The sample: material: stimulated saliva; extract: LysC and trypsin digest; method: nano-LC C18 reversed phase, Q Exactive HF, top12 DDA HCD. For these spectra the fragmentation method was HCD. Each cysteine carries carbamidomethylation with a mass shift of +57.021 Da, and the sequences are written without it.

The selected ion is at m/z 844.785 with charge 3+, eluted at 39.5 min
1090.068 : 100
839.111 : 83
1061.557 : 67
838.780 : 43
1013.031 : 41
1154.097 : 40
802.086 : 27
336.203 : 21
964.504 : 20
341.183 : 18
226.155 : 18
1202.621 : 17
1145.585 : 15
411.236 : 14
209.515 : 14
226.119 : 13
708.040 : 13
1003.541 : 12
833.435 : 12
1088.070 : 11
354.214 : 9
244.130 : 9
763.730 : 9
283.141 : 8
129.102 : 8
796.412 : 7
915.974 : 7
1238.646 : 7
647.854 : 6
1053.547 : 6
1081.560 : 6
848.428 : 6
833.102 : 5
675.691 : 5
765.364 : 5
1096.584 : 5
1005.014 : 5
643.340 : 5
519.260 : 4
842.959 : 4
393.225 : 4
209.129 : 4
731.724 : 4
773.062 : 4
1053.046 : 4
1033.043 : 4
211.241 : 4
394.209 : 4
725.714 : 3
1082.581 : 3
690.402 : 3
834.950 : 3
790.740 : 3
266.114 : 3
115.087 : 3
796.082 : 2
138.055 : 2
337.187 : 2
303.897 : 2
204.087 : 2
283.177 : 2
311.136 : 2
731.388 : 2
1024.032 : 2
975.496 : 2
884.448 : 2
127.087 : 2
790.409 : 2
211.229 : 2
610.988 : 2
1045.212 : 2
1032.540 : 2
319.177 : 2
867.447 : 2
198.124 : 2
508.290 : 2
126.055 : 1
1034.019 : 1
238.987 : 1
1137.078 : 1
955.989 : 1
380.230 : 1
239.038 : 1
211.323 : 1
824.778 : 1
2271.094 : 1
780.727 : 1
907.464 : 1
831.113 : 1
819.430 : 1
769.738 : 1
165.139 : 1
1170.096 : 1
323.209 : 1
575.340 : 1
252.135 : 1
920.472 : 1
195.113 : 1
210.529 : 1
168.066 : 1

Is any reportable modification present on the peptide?
No, there is none to report.

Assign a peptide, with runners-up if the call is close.
#1 KPQGPPPPPQGGRPHRPPQGQPPQ [near certain]

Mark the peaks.
1090.068	y21²⁺
839.111	parent-NH3³⁺
1061.557	y20²⁺
838.780	parent-H2O³⁺
1013.031	y19²⁺
1154.097	y22²⁺
802.086	y23³⁺
336.203	b3-H2O
964.504	y18²⁺
341.183	y3
226.155	b2
1202.621	y23²⁺
1145.585	y22-NH3²⁺
411.236	b4
226.119	y2-H2O
1088.070	b21-NH3²⁺
354.214	b3
244.130	y2
283.141	internal-PQG
915.974	y17²⁺
1238.646	y11
647.854	b13²⁺
1053.547	y20-NH3²⁺ 13C
848.428	y8
1096.584	b21²⁺
842.959	b16²⁺
393.225	b4-H2O
209.129	b2-NH3
1053.046	y20-NH3²⁺
394.209	b4-NH3
337.187	b3-NH3
1024.032	b20-NH3²⁺
867.447	y16²⁺
508.290	b5
955.989	y18-NH3²⁺
907.464	y17-NH3²⁺
769.738	y22³⁺
252.135	internal-GPP
195.113	internal-PP